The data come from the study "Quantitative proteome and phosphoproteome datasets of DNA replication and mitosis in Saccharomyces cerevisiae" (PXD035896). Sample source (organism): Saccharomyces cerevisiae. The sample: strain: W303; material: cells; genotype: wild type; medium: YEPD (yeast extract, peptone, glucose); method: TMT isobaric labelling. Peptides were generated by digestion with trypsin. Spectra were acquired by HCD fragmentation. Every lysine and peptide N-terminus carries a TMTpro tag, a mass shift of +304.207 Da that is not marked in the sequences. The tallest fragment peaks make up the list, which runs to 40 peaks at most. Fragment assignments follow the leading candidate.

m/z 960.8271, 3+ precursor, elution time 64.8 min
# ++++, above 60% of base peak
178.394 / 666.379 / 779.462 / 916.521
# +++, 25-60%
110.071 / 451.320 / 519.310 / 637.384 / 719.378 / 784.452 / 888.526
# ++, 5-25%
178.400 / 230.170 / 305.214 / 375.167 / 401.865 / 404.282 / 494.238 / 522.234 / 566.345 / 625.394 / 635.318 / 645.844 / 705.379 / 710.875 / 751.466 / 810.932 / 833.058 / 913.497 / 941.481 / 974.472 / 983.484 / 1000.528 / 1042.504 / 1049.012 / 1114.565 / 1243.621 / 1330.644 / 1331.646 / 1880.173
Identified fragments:
110.071 imm(H)
305.214 intact tag
375.167 PGYG internal
404.282 b1
451.320 y1
519.310 b2
522.234 PGYGF internal
566.345 y2
635.318 PGYGFL internal
637.384 y3
645.844 b9^2
666.379 b3
719.378 b10^2
751.466 a4
779.462 b4
784.452 y4
888.526 a5
913.497 y5
916.521 b5
974.472 y15-NH3^2
1000.528 y6
1042.504 y16-H2O^2
1049.012 b16^2
1114.565 y7
1243.621 y8
1330.644 y9
1331.646 y9 isotope
Top hit: VDFIHPGYGFLSENSEFADK
Probability: 0.99
PTMs: only the fixed ones | Molecular formula: C121[13C]14H196N26[15N]4O39 | Error: -1.1 ppm | Intensity explained: 73% | Bonds covered: 16 of 19 | Order not fixed by the main ion series: P6-G9